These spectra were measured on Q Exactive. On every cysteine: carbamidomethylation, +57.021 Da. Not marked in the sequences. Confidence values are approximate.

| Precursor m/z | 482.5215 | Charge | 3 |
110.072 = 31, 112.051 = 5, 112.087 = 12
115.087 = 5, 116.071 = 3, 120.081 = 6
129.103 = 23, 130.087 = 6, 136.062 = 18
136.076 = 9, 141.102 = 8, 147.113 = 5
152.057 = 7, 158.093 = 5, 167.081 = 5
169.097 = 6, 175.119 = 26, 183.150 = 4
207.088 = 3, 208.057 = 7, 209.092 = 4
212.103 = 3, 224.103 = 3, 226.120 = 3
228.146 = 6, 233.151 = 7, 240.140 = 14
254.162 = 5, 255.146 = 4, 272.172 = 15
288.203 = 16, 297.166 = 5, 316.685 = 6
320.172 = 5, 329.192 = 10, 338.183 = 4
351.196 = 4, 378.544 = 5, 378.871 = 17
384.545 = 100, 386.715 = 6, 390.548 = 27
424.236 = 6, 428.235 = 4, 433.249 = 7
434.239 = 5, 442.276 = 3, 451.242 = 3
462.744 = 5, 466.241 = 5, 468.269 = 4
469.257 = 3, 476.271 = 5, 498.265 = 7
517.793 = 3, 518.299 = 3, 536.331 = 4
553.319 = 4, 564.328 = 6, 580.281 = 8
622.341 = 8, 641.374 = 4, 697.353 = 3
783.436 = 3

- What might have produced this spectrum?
  - RAS(ph)T(ph)AS(ph)FRGPR [firm]

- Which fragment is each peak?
  175.119 is y1 | 272.172 is y2 | 112.087 is Imm-R-NH3 | 329.192 is y3 | 228.146 is b2 | 316.685 is y5 2+ | 386.715 is y7-H3PO4 2+ | 120.081 is Imm-F | 158.093 is y1-NH3 | 254.162 is y2-H2O | 297.166 is b3-H3PO4 | 255.146 is y2-NH3 | 468.269 is y4-NH3 | 351.196 is y6-H3PO4 2+